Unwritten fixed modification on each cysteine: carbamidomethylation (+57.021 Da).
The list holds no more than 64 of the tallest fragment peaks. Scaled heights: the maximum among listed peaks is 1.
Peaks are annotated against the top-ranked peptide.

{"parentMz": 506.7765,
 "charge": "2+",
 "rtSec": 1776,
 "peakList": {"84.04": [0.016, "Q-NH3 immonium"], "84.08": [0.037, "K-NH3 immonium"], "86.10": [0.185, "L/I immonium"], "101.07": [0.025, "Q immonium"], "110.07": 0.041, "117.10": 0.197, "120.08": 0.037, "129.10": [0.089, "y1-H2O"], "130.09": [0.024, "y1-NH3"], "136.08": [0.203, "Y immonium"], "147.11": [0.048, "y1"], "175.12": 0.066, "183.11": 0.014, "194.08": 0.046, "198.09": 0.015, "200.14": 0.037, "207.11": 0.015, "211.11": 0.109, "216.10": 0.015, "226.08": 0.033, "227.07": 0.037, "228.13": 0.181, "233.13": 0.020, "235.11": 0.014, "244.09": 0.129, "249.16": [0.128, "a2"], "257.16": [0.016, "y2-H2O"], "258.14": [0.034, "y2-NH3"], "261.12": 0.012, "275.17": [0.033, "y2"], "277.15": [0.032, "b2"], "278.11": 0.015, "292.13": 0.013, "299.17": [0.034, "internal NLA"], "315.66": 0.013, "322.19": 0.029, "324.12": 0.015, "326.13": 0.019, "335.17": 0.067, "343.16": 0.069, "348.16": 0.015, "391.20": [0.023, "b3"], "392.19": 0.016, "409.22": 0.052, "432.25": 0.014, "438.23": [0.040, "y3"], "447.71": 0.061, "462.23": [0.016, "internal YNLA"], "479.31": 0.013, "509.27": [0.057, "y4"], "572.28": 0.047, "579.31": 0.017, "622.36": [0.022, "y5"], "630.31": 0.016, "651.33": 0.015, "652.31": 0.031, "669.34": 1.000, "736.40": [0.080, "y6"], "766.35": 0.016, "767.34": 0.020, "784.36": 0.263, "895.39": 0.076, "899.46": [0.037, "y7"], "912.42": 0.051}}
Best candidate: LYNLAYQK [weak] / LYNIAYQK [weak]
The sequence fits with Ile and with Leu.
Precursor neutral mass: 1011.538 Da

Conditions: The sample derives from Prevotella intermedia ATCC 25611 = DSM 20706. Sample conditions: strain: ATCC 25611; medium: brain-heart infusion and tryptic soy broth with hemin, vitamin K and cysteine; time: 24 h growth. Proteins were proteolysed with trypsin. Instrument of acquisition: Orbitrap Fusion Lumos.